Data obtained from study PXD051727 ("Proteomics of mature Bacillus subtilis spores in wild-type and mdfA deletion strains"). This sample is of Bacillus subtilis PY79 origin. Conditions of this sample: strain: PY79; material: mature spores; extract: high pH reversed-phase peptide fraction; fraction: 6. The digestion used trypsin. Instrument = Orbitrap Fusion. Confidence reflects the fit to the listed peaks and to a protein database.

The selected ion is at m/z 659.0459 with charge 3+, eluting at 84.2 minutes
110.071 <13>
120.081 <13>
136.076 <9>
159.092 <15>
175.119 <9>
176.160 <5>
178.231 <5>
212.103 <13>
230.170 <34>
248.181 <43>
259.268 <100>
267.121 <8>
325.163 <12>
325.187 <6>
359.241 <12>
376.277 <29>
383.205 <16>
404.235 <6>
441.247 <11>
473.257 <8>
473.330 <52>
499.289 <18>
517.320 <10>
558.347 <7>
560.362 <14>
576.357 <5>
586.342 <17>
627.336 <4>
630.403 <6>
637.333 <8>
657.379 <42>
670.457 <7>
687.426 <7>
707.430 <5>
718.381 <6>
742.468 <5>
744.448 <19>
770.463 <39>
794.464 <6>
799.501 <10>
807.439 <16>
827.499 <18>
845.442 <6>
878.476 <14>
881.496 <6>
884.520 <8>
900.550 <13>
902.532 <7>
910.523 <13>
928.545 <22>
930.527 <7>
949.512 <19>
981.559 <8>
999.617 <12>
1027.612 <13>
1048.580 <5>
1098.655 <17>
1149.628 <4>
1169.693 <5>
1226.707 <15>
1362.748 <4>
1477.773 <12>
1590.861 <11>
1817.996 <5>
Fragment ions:
- 376.277: y1 +K(tmt)
- 473.330: y2 +P
- 560.362: y3 +S
- 707.430: y4 +F
- 794.464: y5 +S
- 881.496: y6 +S
- 441.247: y6++
- 473.257: b2 +(tmt)-EN
- 586.342: b3 +I
- 657.379: b4 +A
- 770.463: b5 +L
- 981.559: b7 +PN
- 558.347: a3
- 742.468: a5
- 325.187: internal-LPN
- 120.081: imm. F
- 230.170: whole tag
First choice: (tmt)-ENIALPNLSSFSPK(tmt)
Posterior probability: 99%
Calculated monoisotopic mass: 1974.1192 Da
Mass error: -1.7 ppm
Matched intensity: 33%
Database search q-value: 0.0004
Observed mass: 1974.116 Da
Order not fixed by the main ion series: E1-N2, P6-N7
Likely also present: (tmt)-RAQLETVAAGLYDALR [z=3] - y1 175.119, y3 359.241, y5 637.333, y7 807.439, b5 827.499, y8 878.476, b6 928.545, y9 949.512, b7 1027.612, y10 1048.580, b8 1098.655, y11 1149.628, b9 1169.693, b10 1226.707, y15 1590.861